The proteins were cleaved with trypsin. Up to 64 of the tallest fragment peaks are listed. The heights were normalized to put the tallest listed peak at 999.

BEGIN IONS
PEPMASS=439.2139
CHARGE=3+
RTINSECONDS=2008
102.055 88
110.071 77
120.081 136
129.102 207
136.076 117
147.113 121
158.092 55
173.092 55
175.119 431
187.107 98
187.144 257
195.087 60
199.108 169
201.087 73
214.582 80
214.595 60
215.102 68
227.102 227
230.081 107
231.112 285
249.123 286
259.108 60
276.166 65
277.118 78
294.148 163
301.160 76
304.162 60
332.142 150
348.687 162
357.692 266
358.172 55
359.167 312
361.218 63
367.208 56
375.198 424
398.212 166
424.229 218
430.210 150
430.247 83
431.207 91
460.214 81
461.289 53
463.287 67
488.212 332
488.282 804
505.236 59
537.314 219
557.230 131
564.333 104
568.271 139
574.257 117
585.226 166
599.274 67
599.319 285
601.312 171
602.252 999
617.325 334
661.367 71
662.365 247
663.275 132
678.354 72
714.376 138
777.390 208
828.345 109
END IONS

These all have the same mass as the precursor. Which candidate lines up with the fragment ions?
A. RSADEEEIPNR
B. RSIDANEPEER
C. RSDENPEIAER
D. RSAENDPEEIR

Option C.

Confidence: 99%
What each peak is: Imm-E at 102.055, y1-NH3 at 158.092, int AE-CO at 173.092, y1 at 175.119, int PE-CO at 199.108, int AE at 201.087, int PE at 227.102, y2 at 304.162, y6-H2O^2+ at 348.687, y6^2+ at 357.692, y3-NH3 at 358.172, b3 at 359.167, y3 at 375.198, a4 at 460.214, b4 at 488.212, y4 at 488.282, a5 at 574.257, b5-NH3 at 585.226, y5-H2O at 599.319, b5 at 602.252, y5 at 617.325, y6 at 714.376, b7 at 828.345